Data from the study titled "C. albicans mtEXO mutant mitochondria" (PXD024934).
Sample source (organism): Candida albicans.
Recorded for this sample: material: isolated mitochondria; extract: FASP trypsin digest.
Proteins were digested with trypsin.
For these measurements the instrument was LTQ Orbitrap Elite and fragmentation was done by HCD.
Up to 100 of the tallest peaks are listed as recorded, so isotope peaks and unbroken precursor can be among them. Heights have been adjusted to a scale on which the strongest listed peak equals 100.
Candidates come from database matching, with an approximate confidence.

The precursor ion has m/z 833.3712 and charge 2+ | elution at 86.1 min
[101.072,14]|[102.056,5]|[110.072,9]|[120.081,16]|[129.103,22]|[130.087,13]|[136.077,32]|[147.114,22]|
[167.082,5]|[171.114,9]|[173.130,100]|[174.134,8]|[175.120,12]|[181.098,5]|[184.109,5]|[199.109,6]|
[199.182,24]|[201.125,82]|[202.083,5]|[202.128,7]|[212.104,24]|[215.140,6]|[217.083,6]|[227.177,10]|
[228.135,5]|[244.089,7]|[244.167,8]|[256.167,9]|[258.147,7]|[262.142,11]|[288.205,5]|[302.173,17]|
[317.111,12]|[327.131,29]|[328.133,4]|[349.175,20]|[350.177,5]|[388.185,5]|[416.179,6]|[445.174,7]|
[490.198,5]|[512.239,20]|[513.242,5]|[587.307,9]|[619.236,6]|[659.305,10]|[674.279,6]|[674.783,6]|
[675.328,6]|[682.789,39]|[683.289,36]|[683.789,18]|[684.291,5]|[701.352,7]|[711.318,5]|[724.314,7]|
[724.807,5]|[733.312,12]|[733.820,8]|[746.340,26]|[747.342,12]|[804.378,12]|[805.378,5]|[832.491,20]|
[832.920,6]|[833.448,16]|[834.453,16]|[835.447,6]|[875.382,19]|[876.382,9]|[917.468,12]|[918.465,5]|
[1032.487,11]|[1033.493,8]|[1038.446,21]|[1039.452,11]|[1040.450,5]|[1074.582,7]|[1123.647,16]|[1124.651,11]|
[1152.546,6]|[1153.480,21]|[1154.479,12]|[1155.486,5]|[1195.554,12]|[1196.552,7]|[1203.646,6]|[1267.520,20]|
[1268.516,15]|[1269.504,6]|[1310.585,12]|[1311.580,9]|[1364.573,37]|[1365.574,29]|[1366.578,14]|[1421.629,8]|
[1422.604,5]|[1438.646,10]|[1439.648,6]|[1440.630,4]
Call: SLTPNDYESFYSDK
Chance of being right: 99%
Modified residues: none
Chemical formula: C74H104N16O28
Theoretical neutral mass: 1664.7206 Da
Precursor mass error: +4.3 ppm
Share of listed intensity explained: 68%
Cleavages seen: 12 of 13
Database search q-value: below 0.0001
From protein: Large ribosomal subunit protein mL50 (CAALFM_C112280CA, Q5A3N5)
Location: 91-104
Neutral mass: 1664.728 Da
Order taken from the database: S1-L2
Ions assigned:
173.130: a(2)
201.125: b(2)
682.789: y(11)^2
1364.573: y(11)
683.289: y(11)^2 iso1
136.077: imm. Y
1365.574: y(11) iso1
327.131: internal PND
746.340: y(6)
212.104: internal PN
147.114: y(1)
129.103: y(1)-18
1153.480: y(9)
1038.446: y(8)
1267.520: y(10)
349.175: y(3)
512.239: y(4)
875.382: y(7)
683.789: y(11)^2 iso2
302.173: b(3)
120.081: imm. F
1268.516: y(10) iso1
1366.578: y(11) iso2
130.087: y(1)-17
733.312: y(12)^2
747.342: y(6) iso1
1154.479: y(9) iso1
1039.452: y(8) iso1
262.142: y(2)
659.305: y(5)
171.114: internal TP-28
876.382: y(7) iso1
733.820: y(12)^2 iso1
174.134: a(2) iso1
202.128: b(2) iso1
724.314: y(12)-18^2
215.140: internal LT
674.279: y(11)-17^2
217.083: internal ES
199.109: internal TP
619.236: internal PNDYE
674.783: y(11)-17^2 iso1
684.291: y(11)^2 iso3
184.109: internal PN-28
490.198: internal PNDY
513.242: y(4) iso1
102.056: imm. E
181.098: internal TP-18
350.177: y(3) iso1
1155.486: y(9) iso2
1040.450: y(8) iso2
328.133: internal PND iso1